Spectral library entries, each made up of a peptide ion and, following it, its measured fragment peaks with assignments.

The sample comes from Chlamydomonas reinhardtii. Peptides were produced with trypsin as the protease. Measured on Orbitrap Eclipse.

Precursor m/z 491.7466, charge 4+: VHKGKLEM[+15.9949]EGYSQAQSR
> 166.061=58
> 175.119=88 [y1]
> 181.512=512
> 181.517=79
> 209.140=53 [a2]
> 209.611=43
> 216.322=41
> 217.528=42
> 220.108=103
> 237.135=252 [b2]
> 245.124=80 [y2-NH3]
> 262.151=291 [y2]
> 315.022=50
> 330.159=142 [y6-NH3^2+]
> 366.739=43
> 367.536=43
> 373.183=75 [y3-NH3]
> 375.863=53 [b10^3+]
> 388.779=53
> 390.209=473 [y3]
> 420.888=74
> 421.219=147
> 424.215=39
> 444.220=76 [y4-NH3]
> 456.737=42
> 458.471=43
> 458.900=100
> 459.228=114 [b12^3+]
> 461.247=1000 [y4]
> 461.264=66
> 473.979=42
> 478.485=63
> 482.987=62
> 483.238=85
> 483.488=196
> 485.785=43
> 487.494=84 [prec-NH3^4+]
> 495.911=65
> 501.915=62 [b13^3+]
> 502.248=109 [b13^3+ isotope]
> 513.757=70
> 522.261=90
> 563.290=182 [b10^2+]
> 564.936=50
> 565.273=70
> 572.279=235 [y5-NH3]
> 579.679=44
> 589.305=179 [y5]
> 595.286=57
> 612.822=102
> 630.823=90
> 635.816=64 [b11-H2O^2+]
> 644.821=487 [b11^2+]
> 659.312=80 [y6-NH3]
> 679.332=187 [b12-H2O^2+]
> 687.845=73
> 688.340=247 [b12^2+]
> 696.851=112
> 743.862=112
> 752.366=156 [b13^2+]
> 800.032=42
> 1052.506=77
> 1781.184=49
> 1813.146=49
Confidence: 0.99